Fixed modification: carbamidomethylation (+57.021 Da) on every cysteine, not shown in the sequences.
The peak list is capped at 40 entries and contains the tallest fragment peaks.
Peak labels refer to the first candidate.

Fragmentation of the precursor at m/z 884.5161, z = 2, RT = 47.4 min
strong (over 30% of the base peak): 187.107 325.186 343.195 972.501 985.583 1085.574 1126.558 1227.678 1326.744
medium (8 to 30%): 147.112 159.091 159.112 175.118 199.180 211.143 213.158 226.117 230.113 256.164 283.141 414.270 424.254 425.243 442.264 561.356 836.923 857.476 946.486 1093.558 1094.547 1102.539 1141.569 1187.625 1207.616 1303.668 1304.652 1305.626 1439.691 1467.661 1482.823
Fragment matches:
| m/z | ion |
|---|---|
| 147.112 | y1 |
| 159.112 | a2 |
| 187.107 | b2 |
| 211.143 | internal PI |
| 226.117 | internal QP |
| 256.164 | internal VVG |
| 325.186 | b4-H2O |
| 343.195 | b4 |
| 414.270 | a5 |
| 424.254 | b5-H2O |
| 442.264 | b5 |
| 561.356 | y5 |
| 985.583 | y9 |
| 1227.678 | y11 |
| 1326.744 | y12 |
| 1482.823 | y14 |
Assignment: SVVGVVNQPIDVTVTLK - 99%
Mods: none
Error: +1.9 ppm
Matched intensity: 50%
Backbone bonds with an ion: 8 of 16
Protein: Piezo-type mechanosensitive ion channel component 1 (PIEZO1, Q92508)
Position in protein: 2199-2215
Residues the ladder does not order: S1-V2, N7-Q8, P9-V12, T13-L16

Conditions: The analysed material came from Homo sapiens. Experimental condition: strain: HEK-293T; material: cells; genotype: Flag-CDK4 overexpression; treatment: anti-Flag immunoprecipitation; time: 48 h after transfection; extract: Flag M2-agarose pull-down, SDS-PAGE. Enzyme: trypsin. Fragmentation by HCD; spectra measured on Orbitrap Fusion Lumos.